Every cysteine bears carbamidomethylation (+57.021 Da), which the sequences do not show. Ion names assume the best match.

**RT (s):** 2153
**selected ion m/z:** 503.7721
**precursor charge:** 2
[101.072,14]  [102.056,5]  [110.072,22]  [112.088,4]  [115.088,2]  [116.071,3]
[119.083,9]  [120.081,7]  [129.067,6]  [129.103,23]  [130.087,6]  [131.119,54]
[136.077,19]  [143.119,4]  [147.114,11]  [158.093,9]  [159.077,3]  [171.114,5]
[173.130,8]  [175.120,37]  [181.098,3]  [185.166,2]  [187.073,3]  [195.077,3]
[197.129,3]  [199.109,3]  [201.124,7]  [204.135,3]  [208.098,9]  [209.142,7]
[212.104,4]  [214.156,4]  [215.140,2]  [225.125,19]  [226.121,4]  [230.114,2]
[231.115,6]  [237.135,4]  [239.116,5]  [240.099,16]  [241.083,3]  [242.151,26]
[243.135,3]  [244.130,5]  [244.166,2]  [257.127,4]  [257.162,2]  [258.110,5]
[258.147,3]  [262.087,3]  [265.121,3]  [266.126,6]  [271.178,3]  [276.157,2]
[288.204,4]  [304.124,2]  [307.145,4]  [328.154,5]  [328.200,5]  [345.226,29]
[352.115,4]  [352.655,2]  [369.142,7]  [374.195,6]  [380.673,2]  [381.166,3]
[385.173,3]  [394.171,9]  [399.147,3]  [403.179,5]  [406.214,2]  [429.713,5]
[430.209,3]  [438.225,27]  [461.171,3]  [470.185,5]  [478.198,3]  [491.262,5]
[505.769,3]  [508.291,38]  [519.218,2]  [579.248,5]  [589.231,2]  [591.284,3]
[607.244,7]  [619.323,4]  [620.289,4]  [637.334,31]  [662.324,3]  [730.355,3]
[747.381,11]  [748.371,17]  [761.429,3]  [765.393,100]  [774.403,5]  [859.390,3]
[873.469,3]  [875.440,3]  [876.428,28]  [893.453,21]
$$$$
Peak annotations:
y1 +R: 175.120
y2 +I: 288.204
y3 +G: 345.226
y4 +Y: 508.291
y5 +E: 637.334
y6 +Q: 765.393
y7 +Q: 893.453
b2 +IQ: 242.151
b5 +QEY: 662.324
y1-17: 158.093
y2-17: 271.178
y3-17: 328.200
y4-17: 491.262
y5-18: 619.323
y6-18: 747.381
y6-17: 748.371
y6-18^2: 374.195
y7-18: 875.440
y7-17: 876.428
y7-18^2: 438.225
b2-17: 225.125
a2: 214.156
internal GI-28: 143.119
internal GI: 171.114
internal QE-28: 230.114
internal QE-18: 240.099
internal QQ: 257.127
internal QE: 258.110
internal QEYG: 478.198
Q immonium: 101.072
E immonium: 102.056
R-17 immonium: 112.088
Y immonium: 136.077
Candidate: IQQEYGIR (secure)
Modified residues: none | Calculated monoisotopic mass: 1005.5243 Da | Bond coverage: 7 of 7 | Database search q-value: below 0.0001 | Precursor neutral mass: 1005.530 Da | Order not fixed by the main ion series: none

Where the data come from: The sample derives from Candida albicans. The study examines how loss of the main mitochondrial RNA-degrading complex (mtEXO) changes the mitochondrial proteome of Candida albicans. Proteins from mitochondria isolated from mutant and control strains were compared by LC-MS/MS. Conditions of this sample: material: isolated mitochondria; extract: FASP trypsin digest. Protease: trypsin. Fragmentation by HCD; spectra measured on LTQ Orbitrap Elite.